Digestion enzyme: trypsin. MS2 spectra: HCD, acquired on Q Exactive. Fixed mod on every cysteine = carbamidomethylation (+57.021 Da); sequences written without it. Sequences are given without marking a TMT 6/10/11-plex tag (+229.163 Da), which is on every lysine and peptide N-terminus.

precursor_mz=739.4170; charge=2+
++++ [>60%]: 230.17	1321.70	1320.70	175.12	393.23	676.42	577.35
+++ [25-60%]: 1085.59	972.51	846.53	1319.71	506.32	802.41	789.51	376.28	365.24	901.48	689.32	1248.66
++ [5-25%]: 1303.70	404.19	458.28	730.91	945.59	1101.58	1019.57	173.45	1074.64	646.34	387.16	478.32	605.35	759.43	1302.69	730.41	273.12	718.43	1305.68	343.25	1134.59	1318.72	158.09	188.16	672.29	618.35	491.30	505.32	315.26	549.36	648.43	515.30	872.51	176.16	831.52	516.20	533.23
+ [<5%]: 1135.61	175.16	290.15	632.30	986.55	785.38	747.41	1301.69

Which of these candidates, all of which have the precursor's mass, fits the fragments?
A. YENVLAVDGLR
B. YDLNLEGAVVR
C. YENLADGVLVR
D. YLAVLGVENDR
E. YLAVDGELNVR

Result: D, YLAVLGVENDR. b and y ions with a match: 4 for A, 4 for B, 4 for C, 19 for D and 10 for E.

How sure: very strong, 99%
Explained peaks: 158.09 = y1-NH3; 175.12 = y1; 230.17 = cleaved tag; 273.12 = y2-NH3; 290.15 = y2; 365.24 = a1; 387.16 = y3-NH3; 393.23 = b1; 404.19 = y3; 478.32 = a2; 506.32 = b2; 516.20 = y4-NH3; 533.23 = y4; 549.36 = a3; 577.35 = b3; 632.30 = y5; 648.43 = a4; 672.29 = y6-NH3; 676.42 = b4; 689.32 = y6; 730.41 = p-H2O^2; 785.38 = y7-NH3; 789.51 = b5; 802.41 = y7; 846.53 = b6; 901.48 = y8; 945.59 = b7; 972.51 = y9; 1074.64 = b8; 1085.59 = y10; 1303.70 = b10